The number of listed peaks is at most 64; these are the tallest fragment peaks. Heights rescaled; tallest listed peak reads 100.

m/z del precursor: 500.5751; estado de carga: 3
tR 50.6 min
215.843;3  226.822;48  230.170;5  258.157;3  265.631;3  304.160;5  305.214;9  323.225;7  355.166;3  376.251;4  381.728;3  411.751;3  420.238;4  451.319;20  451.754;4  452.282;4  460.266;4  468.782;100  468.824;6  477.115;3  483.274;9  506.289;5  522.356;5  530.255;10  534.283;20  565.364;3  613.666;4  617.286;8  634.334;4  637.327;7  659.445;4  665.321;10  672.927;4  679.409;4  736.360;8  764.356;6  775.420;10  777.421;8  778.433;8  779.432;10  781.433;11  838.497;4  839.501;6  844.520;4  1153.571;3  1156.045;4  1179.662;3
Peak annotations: 304.160 y2+ +ER | 530.255 y4+ +PE | 265.631 y4++ | 617.286 y5+ +S | 764.356 y6+ +F | 420.238 b1+ +[TMTpro]-D | 534.283 b2+ +N | 665.321 b3+ +M | 736.360 b4+ +A | 506.289 a2+ | 637.327 a3+ | 305.214 cleaved tag
Top candidate: [TMTpro]-DNMAFSPEER (confident, 99%)
Modified residues: a TMTpro tag on the N-terminus | Formula: C57[13C]7H99N15[15N]2O22S | Theoretical neutral mass: 1498.7047 Da | Mass error: -0.8 ppm | Matched intensity: 23% | Bond coverage: 7 of 9 | Residues the ladder does not order: P7-E8, E9-R10

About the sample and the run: Protease used: trypsin. The peptides were measured on Orbitrap Fusion Lumos.